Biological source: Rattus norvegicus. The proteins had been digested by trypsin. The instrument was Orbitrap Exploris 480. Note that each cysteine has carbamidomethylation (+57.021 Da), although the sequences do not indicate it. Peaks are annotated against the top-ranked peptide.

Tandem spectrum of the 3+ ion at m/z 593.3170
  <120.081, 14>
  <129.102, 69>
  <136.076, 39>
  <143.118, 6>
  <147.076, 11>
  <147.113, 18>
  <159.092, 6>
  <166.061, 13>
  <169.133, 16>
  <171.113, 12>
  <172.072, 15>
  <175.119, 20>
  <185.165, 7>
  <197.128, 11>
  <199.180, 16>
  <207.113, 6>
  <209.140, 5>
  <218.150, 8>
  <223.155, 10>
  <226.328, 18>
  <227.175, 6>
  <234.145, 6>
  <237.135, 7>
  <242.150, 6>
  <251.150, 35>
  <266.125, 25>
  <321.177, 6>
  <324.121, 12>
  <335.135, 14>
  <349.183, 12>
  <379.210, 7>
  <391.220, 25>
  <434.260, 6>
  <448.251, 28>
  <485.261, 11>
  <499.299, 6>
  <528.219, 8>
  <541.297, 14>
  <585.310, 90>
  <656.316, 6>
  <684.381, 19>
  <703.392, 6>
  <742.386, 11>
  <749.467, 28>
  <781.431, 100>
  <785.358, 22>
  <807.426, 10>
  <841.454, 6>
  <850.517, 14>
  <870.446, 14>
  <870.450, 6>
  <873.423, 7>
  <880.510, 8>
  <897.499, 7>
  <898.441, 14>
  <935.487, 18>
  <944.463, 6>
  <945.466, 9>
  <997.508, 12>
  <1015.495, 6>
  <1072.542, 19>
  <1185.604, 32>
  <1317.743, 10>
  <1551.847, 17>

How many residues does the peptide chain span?
The peptide has 16 residues.

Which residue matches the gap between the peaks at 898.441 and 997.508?
Taking the difference yields 99.067, in agreement with valine (V), residue mass 99.068.

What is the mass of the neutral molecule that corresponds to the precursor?
The value is 1776.929 Da, the product of (m/z − 1.00728) and 3.

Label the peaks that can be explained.
175.119	y1 +R
349.183	y3 +SS
448.251	y4 +V
585.310	y5 +H
684.381	y6 +V
781.431	y7 +P
391.220	y7^2
266.125	b3 +AGH
528.219	b5 +FD
656.316	b6 +K
785.358	b7 +E
898.441	b8 +I
997.508	b9 +V
870.446	a8
120.081	imm F

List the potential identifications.
AGHFDKEIVPVHVSSR
Reliability: 99%
Probably co-isolated: LHQMIELSSK (2+, m/z 593.32): y1 147.113, y2 234.145, b2 251.150, y3 321.177, b3 379.210, y4 434.260, y7 807.426, y8 935.487, y9 1072.542